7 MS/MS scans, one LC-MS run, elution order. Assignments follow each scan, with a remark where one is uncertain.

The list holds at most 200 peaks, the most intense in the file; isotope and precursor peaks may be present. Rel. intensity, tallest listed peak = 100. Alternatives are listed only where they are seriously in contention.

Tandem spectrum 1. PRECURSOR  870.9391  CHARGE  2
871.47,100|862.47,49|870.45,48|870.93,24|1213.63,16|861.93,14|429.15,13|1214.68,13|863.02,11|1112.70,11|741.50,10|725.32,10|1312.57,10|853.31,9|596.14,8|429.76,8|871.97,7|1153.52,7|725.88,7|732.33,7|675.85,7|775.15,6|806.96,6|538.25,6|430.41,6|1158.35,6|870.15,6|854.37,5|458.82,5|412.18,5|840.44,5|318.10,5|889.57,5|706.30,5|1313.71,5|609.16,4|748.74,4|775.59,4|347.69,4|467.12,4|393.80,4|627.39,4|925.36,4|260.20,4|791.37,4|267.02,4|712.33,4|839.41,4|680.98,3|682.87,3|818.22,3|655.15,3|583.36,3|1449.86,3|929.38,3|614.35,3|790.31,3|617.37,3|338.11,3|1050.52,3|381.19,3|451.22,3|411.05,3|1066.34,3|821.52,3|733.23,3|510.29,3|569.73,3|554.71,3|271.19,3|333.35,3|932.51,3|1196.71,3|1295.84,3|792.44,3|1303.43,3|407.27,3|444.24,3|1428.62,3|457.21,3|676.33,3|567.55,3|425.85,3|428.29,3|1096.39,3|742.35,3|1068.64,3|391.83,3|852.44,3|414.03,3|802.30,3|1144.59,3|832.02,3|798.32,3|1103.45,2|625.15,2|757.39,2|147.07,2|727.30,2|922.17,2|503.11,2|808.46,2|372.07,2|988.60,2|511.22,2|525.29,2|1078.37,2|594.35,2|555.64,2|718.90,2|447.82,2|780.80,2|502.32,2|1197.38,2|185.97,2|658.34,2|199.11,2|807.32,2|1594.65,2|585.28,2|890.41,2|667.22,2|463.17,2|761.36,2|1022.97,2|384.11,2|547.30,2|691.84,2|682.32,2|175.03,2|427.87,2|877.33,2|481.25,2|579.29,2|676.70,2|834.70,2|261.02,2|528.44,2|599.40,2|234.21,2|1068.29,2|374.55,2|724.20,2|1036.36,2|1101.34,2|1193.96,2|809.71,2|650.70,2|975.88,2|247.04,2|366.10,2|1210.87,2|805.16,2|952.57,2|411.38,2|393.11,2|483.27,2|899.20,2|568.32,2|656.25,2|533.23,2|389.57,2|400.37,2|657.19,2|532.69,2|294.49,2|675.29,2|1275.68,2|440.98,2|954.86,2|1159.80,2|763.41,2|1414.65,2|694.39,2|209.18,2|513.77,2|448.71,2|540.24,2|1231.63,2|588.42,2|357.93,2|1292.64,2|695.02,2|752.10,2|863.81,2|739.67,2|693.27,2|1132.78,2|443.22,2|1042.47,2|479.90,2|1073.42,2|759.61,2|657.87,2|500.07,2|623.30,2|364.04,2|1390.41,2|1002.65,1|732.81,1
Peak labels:
y1	147.07
y2	260.20
b3-17	412.18
b3	429.15
b4-18	510.29
a6	658.34
y13^2+	725.32
b13^2+	741.50
y14^2+	806.96
y7	840.44
parent-18^2+	861.93
y10	1112.70
y11	1213.63
y11 M+1	1214.68
y12	1312.57
y12 M+1	1313.71
Sequence: QYHVTGNTSHENLIK
How sure: 99%
Bonds covered: 8 of 14; Protein match: Fumarate lyase (Nmar_1260, A9A1H7); Location: 31-45; Species: Nitrosopumilus maritimus

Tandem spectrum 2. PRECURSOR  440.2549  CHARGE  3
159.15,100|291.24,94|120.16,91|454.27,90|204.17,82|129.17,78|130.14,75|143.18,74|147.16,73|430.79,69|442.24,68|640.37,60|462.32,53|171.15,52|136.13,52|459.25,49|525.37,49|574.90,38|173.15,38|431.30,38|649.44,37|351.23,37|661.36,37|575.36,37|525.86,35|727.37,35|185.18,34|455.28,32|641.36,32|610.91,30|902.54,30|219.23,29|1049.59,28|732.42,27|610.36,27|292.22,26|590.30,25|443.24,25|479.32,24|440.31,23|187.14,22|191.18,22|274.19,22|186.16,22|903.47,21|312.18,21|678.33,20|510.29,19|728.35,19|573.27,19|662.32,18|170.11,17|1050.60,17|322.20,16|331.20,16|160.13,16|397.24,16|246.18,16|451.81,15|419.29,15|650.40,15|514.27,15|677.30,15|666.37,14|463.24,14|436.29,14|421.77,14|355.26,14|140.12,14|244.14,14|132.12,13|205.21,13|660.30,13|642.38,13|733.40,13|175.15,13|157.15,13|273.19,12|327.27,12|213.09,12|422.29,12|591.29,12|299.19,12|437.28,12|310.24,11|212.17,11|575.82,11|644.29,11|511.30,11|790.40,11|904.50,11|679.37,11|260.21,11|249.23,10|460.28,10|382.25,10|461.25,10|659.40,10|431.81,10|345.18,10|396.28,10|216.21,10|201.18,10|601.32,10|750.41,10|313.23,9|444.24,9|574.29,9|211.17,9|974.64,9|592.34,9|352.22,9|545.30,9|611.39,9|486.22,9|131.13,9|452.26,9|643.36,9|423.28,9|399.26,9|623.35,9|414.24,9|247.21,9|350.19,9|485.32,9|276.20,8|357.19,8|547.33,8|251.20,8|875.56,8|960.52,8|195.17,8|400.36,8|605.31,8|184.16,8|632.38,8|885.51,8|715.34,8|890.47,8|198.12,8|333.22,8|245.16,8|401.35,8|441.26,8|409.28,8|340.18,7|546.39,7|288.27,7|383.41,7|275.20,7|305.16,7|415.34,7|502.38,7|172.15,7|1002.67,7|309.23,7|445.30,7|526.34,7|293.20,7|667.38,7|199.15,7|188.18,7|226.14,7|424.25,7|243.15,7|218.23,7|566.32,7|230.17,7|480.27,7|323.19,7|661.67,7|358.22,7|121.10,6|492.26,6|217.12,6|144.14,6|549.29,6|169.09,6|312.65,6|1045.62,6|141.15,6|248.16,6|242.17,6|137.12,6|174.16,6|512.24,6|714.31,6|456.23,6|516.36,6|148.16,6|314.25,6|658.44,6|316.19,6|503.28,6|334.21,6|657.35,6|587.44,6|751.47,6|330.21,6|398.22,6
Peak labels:
imm(F)	120.16
y1-18	129.17
a2	143.18
y1	147.16
b2	171.15
y2	260.21
y6^2+	351.23
b8^2+	436.29
y8^2+	451.81
y9^2+	525.37
y5	545.30
y10^2+	574.90
y11^2+	610.36
y8	902.54
y8 M+1	903.47
y9	1049.59
y9 M+1	1050.60
Sequence: VAVFSNRPSTIK
How sure: 99%
Bonds covered: 9 of 11; Protein match: ABC transporter related (Nmar_1284, A9A1K1); Location: 205-216; Species: Nitrosopumilus maritimus

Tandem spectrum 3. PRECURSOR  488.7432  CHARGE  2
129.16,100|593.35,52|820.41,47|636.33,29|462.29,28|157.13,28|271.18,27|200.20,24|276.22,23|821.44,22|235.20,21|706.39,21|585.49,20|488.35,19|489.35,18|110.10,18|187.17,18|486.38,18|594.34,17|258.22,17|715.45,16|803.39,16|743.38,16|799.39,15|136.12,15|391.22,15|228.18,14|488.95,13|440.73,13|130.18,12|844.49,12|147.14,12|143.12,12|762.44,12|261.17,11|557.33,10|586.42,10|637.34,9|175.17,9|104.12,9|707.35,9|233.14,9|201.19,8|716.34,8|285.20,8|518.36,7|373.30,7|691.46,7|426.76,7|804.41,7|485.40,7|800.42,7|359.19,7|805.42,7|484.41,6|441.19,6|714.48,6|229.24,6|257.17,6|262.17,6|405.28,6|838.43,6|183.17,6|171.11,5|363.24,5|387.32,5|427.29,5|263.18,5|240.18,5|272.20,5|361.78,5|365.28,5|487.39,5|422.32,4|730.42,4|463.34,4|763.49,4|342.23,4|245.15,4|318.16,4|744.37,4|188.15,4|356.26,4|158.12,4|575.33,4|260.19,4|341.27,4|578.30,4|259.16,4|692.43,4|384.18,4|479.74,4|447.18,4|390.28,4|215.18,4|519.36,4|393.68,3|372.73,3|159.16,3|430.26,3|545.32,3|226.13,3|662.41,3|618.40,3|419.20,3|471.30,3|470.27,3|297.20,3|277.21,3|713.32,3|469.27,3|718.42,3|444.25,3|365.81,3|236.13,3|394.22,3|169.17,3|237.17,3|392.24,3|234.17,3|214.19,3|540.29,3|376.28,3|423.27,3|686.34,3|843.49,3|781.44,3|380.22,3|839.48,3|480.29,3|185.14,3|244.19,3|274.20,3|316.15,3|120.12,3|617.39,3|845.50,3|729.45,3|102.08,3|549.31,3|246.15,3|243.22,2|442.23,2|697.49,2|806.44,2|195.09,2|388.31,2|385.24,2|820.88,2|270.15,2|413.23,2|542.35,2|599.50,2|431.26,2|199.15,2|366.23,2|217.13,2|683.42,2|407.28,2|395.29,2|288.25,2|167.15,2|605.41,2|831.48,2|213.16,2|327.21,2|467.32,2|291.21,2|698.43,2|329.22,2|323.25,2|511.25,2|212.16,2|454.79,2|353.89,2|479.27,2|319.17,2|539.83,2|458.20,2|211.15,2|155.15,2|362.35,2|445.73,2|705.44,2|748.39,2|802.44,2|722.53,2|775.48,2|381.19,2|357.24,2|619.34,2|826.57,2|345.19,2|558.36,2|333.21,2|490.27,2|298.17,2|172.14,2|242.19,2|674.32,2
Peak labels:
imm(M)	104.12
a2	129.16
y1	147.14
b2	157.13
a3	243.22
y2-18	258.22
b3	271.18
y2	276.22
y3	391.22
y3 M+1	392.24
y4-18	444.25
y4	462.29
y4 M+1	463.34
y5-18	575.33
y5	593.35
y5 M+1	594.34
y6	706.39
y6 M+1	707.35
y7-17	803.39
y7-17 M+1	804.41
y7	820.41
Sequence: GVNLMADEK
How sure: 99%
Bonds covered: 7 of 8; Protein match: Tetratricopeptide TPR_2 repeat protein (Nmar_0681, A9A488); Location: 43-51; Species: Nitrosopumilus maritimus

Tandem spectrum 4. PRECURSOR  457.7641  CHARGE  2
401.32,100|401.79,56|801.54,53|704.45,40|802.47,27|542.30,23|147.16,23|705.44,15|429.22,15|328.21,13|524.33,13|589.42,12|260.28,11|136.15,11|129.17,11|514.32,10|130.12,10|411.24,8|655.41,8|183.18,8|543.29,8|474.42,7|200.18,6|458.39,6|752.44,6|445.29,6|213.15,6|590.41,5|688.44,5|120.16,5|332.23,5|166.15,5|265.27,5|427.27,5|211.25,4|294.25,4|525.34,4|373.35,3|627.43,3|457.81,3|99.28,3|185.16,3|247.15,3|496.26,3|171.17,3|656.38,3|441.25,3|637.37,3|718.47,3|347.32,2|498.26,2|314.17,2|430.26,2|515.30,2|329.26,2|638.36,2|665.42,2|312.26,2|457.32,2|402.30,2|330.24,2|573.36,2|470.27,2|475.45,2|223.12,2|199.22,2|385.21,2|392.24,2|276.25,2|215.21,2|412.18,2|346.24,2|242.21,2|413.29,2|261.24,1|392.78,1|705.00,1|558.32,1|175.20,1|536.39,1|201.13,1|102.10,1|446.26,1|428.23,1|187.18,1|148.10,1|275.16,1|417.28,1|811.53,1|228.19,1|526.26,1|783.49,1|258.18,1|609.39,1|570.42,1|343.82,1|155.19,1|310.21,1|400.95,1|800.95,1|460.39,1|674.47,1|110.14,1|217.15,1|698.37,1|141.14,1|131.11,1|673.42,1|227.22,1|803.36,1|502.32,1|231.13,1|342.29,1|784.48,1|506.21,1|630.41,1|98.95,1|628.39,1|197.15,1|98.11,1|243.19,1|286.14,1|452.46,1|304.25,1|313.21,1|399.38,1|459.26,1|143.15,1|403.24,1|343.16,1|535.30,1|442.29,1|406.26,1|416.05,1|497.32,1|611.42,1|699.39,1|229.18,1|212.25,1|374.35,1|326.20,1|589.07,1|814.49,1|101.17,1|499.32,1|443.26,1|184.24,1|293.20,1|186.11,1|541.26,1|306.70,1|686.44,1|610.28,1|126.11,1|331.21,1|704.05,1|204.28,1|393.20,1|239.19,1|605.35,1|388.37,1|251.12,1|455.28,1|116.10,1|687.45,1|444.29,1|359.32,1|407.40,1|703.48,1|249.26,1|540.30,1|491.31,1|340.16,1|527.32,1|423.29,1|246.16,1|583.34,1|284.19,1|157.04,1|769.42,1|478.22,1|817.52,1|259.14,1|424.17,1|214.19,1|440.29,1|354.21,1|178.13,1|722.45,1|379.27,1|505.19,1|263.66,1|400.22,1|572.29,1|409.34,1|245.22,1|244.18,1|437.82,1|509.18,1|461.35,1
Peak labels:
y1-18	129.17
y1	147.16
a2	183.18
b2	211.25
y2	260.28
y3	373.35
y3 M+1	374.35
y7^2+	401.32
b4	441.25
b4 M+1	442.29
y4	474.42
y4 M+1	475.45
a5	514.32
b5-18	524.33
b5-18 M+1	525.34
b5	542.30
b5 M+1	543.29
y5	589.42
y5 M+1	590.41
a6	627.43
b6-18	637.37
b6	655.41
b6 M+1	656.38
y6	704.45
y7	801.54
y7 M+1	802.47
Sequence: LPDDTIIK
How sure: 99%
Bonds covered: 7 of 7; Protein match: SHOCT domain-containing protein (Nmar_0902, A9A287); Location: 22-29; Species: Nitrosopumilus maritimus

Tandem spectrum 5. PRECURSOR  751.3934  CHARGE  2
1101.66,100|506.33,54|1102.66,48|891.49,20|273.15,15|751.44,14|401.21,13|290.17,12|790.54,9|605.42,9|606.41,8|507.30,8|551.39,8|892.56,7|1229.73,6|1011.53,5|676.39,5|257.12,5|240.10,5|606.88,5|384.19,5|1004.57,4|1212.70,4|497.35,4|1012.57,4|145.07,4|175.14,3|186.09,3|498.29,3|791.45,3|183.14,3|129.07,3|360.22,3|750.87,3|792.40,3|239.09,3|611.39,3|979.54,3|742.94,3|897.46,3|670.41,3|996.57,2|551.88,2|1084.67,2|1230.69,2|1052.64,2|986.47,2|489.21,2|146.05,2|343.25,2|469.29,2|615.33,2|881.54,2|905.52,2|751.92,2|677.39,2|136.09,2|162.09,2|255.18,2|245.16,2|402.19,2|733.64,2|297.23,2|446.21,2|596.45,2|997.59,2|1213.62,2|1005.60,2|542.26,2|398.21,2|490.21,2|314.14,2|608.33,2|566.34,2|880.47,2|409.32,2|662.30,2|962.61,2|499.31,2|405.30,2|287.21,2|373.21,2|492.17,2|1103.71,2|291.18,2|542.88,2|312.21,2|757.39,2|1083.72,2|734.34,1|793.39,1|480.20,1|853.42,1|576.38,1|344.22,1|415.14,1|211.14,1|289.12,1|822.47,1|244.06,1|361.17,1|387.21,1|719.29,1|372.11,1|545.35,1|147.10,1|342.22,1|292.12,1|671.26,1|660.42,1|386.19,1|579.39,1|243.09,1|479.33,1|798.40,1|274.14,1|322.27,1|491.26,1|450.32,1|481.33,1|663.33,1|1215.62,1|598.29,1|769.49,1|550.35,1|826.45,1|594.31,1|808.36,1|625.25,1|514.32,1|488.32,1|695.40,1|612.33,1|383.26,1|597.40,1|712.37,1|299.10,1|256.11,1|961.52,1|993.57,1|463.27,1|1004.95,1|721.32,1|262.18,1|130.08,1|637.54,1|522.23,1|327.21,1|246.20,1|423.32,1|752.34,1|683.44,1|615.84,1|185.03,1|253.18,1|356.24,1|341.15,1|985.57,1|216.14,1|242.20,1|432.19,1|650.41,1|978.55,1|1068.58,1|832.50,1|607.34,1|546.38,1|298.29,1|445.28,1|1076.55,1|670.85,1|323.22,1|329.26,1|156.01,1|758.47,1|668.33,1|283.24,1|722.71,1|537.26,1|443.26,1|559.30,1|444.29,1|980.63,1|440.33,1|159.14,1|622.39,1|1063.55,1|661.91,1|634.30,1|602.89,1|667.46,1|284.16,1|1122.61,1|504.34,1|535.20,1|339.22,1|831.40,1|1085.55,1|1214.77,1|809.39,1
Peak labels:
b2	145.07
y1	175.14
a3	245.16
b3-18	255.18
b3	273.15
b4-17	384.19
b4	401.21
b4 M+1	402.19
y4-17	489.21
b5	498.29
y4	506.33
y4 M+1	507.30
y10^2+	551.39
y5	605.42
b6	611.39
b6 M+1	612.33
y11^2+	615.33
y6	676.39
y6 M+1	677.39
y7	790.54
y7 M+1	791.45
y8	891.49
y8 M+1	892.56
b9	897.46
b10-17	979.54
b10-17 M+1	980.63
b10	996.57
b10 M+1	997.59
y9	1004.57
y10-17	1084.67
y10-17 M+1	1085.55
y10	1101.66
y10 M+1	1102.66
y11-17	1212.70
y11-17 M+1	1213.62
y11	1229.73
y11 M+1	1230.69
Sequence: SGQQPITNAVPSFR
How sure: 99%
Bonds covered: 10 of 13; Protein match: Uncharacterized protein (Nmar_0067, A9A558); Location: 100-113; Species: Nitrosopumilus maritimus

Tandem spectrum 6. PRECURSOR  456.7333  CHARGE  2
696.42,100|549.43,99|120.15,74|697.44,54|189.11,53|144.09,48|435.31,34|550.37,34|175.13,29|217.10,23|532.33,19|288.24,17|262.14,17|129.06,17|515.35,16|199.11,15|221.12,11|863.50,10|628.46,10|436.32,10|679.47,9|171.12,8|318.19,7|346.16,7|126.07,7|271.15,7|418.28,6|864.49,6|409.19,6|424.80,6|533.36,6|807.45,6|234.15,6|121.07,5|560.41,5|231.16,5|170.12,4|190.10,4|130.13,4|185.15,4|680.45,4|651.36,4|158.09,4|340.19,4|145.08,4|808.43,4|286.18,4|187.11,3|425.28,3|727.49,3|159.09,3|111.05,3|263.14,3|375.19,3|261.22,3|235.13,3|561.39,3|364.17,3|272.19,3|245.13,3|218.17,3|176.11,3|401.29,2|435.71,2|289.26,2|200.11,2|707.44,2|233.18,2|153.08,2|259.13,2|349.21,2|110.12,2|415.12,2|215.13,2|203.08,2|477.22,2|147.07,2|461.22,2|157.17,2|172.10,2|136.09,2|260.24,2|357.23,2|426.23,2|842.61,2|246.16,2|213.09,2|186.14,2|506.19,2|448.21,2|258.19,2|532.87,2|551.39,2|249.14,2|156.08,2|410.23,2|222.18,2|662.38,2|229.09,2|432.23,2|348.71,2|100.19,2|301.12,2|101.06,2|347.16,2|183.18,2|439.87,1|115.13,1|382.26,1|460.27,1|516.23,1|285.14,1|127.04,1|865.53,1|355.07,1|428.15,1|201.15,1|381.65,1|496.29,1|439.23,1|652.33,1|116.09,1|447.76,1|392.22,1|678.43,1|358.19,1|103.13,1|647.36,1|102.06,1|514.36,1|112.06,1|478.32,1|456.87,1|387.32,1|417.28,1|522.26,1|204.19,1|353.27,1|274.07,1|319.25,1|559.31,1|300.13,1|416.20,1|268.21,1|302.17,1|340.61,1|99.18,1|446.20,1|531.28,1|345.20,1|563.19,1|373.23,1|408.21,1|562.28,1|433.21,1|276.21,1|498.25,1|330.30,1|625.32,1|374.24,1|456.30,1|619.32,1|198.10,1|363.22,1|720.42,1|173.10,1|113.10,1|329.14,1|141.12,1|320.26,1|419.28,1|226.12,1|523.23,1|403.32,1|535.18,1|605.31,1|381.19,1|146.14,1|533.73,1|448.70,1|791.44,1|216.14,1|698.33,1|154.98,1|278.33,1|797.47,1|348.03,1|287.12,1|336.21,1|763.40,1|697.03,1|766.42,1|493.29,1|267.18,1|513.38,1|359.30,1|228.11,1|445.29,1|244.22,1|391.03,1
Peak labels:
imm(F)	120.15
y1-17	158.09
y1	175.13
a2	189.11
b2-18	199.11
b2	217.10
y2	288.24
b3-18	346.16
b3	364.17
y3-17	418.28
y3-17 M+1	419.28
y3	435.31
y4-17	532.33
y4	549.43
y4 M+1	550.37
y5-17	679.47
y5-17 M+1	680.45
y5	696.42
Sequence: DTFNFLR
How sure: 99%
Bonds covered: 5 of 6; Protein match: LPPG domain containing protein (Nmar_0626, A9A393); Location: 81-87; Species: Nitrosopumilus maritimus

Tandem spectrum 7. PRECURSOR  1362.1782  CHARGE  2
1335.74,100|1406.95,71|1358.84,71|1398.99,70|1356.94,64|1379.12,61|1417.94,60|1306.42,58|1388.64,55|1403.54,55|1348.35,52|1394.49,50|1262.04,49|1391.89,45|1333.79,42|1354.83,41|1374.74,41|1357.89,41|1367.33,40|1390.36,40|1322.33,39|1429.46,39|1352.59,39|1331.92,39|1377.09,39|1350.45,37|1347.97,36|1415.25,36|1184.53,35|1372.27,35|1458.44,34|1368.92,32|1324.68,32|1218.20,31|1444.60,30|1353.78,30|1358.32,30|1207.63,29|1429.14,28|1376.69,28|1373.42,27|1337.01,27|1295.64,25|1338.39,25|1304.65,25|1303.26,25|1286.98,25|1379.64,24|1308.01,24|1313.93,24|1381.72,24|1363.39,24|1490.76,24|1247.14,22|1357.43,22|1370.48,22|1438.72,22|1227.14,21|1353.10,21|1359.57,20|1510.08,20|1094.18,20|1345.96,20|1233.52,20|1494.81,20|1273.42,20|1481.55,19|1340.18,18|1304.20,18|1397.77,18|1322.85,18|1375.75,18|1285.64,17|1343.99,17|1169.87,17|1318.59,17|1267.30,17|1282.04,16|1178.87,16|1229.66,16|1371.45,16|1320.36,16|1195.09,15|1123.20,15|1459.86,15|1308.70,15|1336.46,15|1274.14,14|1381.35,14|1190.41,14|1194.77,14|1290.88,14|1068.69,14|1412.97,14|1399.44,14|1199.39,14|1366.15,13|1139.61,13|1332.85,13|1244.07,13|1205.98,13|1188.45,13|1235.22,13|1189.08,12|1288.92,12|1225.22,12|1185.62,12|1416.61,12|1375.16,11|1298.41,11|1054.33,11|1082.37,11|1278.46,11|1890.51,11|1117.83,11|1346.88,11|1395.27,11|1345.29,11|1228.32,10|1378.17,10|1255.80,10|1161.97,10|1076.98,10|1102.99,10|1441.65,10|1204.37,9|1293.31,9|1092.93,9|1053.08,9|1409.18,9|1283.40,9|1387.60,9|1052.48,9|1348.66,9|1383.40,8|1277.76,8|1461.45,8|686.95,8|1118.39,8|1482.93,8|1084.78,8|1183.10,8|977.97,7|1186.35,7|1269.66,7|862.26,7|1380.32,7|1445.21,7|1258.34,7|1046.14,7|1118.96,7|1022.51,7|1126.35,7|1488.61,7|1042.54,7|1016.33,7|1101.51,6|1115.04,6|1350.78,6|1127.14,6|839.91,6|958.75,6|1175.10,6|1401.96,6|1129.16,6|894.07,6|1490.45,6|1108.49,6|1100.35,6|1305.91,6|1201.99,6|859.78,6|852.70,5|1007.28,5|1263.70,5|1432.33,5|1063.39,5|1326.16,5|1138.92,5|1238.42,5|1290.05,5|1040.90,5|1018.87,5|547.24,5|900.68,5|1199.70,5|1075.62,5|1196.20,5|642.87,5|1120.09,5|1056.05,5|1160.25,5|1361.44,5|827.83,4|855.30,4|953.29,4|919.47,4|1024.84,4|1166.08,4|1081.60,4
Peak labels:
y12	1335.74
parent-18^2+	1353.10
b14	1388.64
Sequence: VSENMIGVGNGSDQILDLFLANMASK
How sure: 60%
Alternative assignments: anything else (40%)

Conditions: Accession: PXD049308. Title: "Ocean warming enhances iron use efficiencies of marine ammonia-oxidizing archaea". The sample under study is from Nitrosopumilus maritimus SCM1. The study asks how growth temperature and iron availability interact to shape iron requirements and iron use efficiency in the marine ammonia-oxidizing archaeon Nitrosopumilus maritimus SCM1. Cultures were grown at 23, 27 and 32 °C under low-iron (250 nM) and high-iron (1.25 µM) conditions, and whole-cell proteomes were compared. Cleavage enzyme: trypsin. The instrument was Orbitrap Fusion. Low-resolution MS/MS; allow 0.5 m/z on fragment masses.